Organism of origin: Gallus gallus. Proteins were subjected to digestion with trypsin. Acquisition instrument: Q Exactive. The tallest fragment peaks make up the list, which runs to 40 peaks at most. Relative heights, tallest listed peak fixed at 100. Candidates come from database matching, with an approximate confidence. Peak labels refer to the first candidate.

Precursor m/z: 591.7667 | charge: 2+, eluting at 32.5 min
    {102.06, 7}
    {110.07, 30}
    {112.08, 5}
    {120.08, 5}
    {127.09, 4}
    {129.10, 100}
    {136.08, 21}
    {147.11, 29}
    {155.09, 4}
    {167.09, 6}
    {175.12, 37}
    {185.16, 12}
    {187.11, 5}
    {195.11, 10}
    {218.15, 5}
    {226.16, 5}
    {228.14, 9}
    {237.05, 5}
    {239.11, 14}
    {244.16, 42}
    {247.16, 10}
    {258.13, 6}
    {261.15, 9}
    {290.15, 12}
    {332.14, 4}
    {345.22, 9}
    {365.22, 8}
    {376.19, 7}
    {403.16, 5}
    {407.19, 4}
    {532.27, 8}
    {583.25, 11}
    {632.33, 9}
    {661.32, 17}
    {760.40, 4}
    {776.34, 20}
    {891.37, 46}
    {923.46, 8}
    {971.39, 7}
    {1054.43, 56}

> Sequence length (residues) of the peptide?
9 residues in total.

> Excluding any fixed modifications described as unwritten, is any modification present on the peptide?
No modifications to list.

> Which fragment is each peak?
y8	1054.43
y7	891.37
y1	175.12
imm Y	136.08
y6	776.34
y5	661.32
y2	290.15
precursor-17(2+)	583.25
y4	532.27
y4-17(2+)	258.13
b3	407.19

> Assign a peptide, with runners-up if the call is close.
KYDDELEDR [very strong, 99%]

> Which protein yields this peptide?
Transgelin (TAGLN, P19966), residues 21 to 29.

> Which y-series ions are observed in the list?
y1, y2, y4, y5, y6, y7 and y8.